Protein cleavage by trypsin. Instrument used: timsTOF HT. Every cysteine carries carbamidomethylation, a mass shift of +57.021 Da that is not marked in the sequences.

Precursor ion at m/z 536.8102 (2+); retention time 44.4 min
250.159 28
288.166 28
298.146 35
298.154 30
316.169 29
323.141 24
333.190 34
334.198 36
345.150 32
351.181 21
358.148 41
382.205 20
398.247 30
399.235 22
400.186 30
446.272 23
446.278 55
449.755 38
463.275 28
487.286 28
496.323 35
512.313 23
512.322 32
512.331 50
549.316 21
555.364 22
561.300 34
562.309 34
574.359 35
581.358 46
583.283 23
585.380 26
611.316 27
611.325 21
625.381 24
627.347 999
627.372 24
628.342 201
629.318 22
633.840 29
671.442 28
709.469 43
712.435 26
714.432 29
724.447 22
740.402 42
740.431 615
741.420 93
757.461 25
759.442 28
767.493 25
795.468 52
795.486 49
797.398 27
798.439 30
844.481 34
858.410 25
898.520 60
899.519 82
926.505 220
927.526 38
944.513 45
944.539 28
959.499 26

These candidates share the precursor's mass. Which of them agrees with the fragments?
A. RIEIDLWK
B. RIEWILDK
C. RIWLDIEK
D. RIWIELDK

(A)
Count the b and y ions that match: 8 for A, 2 for B, 2 for C and 1 for D.

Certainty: confident
Annotation:
| m/z | ion |
|---|---|
| 316.169 | y2-NH3 |
| 333.190 | y2 |
| 382.205 | b3-NH3 |
| 399.235 | b3 |
| 446.278 | y3 |
| 449.755 | y7-H2O++ |
| 512.322 | b4 |
| 561.300 | y4 |
| 627.347 | b5 |
| 712.435 | a6 |
| 740.431 | b6 |
| 898.520 | y7-H2O |
| 926.505 | b7 |